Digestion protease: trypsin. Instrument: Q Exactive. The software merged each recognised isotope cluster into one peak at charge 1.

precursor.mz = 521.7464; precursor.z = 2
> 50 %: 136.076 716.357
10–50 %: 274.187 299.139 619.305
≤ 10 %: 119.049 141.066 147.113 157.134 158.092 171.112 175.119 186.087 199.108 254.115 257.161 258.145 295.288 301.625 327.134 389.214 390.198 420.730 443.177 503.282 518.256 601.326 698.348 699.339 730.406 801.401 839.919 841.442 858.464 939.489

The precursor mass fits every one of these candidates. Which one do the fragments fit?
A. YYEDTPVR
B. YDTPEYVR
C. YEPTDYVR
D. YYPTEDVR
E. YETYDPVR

YYPTEDVR, listed as D.

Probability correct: 0.99
Assigned peaks: 175.119 -> y1 | 274.187 -> y2 | 389.214 -> y3 | 518.256 -> y4 | 619.305 -> y5 | 716.357 -> y6 | 327.134 -> b2 | 158.092 -> y1-NH3 | 257.161 -> y2-NH3 | 698.348 -> y6-H2O | 299.139 -> a2 | 171.112 -> int PT-CO | 199.108 -> int PT | 443.177 -> int PTED | 136.076 -> imm. Y